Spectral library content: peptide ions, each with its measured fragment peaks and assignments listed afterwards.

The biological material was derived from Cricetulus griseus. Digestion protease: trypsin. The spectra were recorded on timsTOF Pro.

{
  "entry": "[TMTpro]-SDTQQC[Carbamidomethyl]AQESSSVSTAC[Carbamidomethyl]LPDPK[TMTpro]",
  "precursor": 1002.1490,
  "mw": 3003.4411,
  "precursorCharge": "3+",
  "ions": [[1954.871,5.2,"b(16)-NH3"],[1935.859,8.4],[1694.773,11.6,"b(13)-H2O"],[1677.837,4.4],[1595.699,10.3,"b(12)-H2O"],[1439.597,17.1],[1411.634,2.8],[1352.608,40.5,"b(9)"],[1223.570,3.0,"b(8)"],[1096.523,4.1],[1095.504,5.6,"b(7)"],[1060.987,3.2],[1033.579,9.5,"y(6)"],[1024.473,7.9,"b(6)"],[1004.503,13.3],[932.918,3.9],[873.532,6.7,"y(5)"],[864.436,12.3,"b(5)"],[798.855,2.9],[789.336,3.6],[760.449,100.0,"y(4)"],[754.834,6.6],[736.383,7.4,"b(4)"],[663.393,3.9,"y(3)"],[612.297,6.6],[610.312,2.7],[548.371,41.8,"y(2)"],[512.734,11.1],[451.317,3.2,"y(1)"],[399.182,3.6],[345.267,3.5],[341.146,3.3],[265.282,19.2],[261.268,27.5],[259.264,27.5],[257.252,37.1],[255.250,33.2],[253.244,28.9],[157.073,3.9],[141.092,3.2]]
}
Confidence: 99%

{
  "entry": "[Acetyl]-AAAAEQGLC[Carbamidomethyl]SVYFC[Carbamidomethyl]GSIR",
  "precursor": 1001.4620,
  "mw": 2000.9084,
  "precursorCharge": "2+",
  "ions": [[1983.903,11.0],[1818.828,5.7],[1528.695,16.1,"y(13)-H2O"],[1418.661,7.5,"y(12)"],[1248.548,13.3,"y(10)"],[1088.514,27.8,"y(9)"],[1021.521,8.2],[902.421,82.1,"y(7)"],[754.372,20.1,"b(8)"],[739.356,27.0,"y(6)"],[727.376,5.6],[641.288,68.4,"b(7)"],[623.275,6.8,"b(7)-H2O"],[592.282,19.0,"y(5)"],[456.209,19.9,"b(5)"],[432.259,10.1,"y(4)"],[401.173,10.3],[335.150,8.4],[327.166,28.0,"b(4)"],[313.190,22.8],[309.178,6.3],[265.288,10.1],[261.260,11.6],[257.130,28.3],[256.129,25.0,"b(3)"],[255.245,14.1],[251.247,12.2],[239.158,10.5],[229.168,5.3],[214.108,7.1],[203.104,6.1],[186.094,27.0],[185.094,100.0,"b(2)"],[175.121,31.6,"y(1)"],[173.107,16.7],[165.102,5.4],[158.093,10.0,"y(1)-NH3"],[143.094,29.2],[136.077,19.7,"imm. Y"],[116.037,7.8]]
}
Confidence: 99%